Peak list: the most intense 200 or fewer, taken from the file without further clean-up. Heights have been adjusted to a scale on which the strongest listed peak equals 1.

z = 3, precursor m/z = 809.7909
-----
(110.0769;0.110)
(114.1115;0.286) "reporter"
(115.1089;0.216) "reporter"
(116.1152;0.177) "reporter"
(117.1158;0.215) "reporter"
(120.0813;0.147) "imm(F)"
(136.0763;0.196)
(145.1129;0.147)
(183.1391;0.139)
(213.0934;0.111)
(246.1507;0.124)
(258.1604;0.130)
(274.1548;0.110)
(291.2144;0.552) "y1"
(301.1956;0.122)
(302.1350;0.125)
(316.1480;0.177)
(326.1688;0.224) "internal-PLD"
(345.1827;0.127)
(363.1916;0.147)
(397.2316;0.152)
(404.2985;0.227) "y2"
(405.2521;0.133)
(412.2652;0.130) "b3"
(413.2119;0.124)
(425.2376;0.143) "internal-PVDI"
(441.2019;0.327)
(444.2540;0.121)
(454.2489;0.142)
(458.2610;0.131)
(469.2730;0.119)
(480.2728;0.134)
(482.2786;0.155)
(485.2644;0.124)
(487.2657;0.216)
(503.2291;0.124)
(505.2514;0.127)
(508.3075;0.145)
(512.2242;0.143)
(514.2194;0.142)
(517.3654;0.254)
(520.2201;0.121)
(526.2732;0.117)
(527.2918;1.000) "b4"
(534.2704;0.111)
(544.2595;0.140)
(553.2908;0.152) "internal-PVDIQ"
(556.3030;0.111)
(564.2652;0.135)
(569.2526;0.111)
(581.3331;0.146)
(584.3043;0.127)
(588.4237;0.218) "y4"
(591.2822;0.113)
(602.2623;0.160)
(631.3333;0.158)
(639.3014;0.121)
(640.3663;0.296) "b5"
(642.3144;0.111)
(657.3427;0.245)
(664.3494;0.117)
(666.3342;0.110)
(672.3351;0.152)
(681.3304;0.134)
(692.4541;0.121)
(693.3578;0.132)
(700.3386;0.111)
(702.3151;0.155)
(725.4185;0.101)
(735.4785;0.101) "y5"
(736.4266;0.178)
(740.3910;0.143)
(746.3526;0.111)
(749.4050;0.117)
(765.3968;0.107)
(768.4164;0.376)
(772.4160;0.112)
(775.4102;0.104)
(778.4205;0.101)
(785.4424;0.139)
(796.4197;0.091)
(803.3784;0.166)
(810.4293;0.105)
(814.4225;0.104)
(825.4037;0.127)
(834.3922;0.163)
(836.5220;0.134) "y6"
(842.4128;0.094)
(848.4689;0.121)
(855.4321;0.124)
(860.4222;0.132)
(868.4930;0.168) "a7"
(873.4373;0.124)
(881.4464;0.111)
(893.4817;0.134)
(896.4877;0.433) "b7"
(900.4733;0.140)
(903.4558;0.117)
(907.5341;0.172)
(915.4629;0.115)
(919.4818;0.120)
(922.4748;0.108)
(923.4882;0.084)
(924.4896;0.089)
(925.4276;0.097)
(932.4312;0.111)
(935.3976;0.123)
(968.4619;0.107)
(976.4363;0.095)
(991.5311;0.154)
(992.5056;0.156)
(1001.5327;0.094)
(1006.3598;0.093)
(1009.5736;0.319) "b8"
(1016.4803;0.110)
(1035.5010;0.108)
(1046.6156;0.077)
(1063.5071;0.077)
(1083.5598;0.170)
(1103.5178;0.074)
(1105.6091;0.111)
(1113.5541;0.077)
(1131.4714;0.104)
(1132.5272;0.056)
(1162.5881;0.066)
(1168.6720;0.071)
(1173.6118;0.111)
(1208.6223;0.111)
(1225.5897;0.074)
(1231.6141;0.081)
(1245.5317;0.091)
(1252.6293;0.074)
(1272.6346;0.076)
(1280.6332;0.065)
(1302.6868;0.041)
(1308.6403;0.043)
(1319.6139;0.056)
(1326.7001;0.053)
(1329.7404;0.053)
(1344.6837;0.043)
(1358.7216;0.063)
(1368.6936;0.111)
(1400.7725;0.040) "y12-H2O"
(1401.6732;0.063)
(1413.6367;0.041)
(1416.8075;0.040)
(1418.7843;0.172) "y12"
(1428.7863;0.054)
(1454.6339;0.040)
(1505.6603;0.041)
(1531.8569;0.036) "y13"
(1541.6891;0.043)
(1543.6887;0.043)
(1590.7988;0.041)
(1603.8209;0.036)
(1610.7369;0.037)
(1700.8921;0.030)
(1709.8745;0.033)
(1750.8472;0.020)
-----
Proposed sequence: [+144.1021]-APVDIQQLPLDDAATFALLK[+144.1021], probability 90%
Modifications: an iTRAQ 4-plex tag on the N-terminus and an iTRAQ 4-plex tag on K20
Formula: C106[13C]6H183N25[15N]2O32
Share of listed intensity explained: 26%
Cleavages seen: 10 of 19
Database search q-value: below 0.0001
From protein: DNA polymerase III subunit alpha (DN052_01095, A0A2W1K803)
Residues: 579-598
Protein's organism: Acidithiobacillus ferrooxidans
Residues whose order the peaks leave open: A1-V3, P9-A14, A17-L18

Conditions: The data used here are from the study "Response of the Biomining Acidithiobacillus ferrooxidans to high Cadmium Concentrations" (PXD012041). Biological source: Acidithiobacillus ferrooxidans ATCC 53993. Experimental condition: strain: ATCC 53993; material: cells; itraq mix: control (114), adapted to 100 mM CdSO4 (115), 60 min shock in 75 mM CdSO4 (116). The proteins had been digested by trypsin. Instrument | TripleTOF 5600.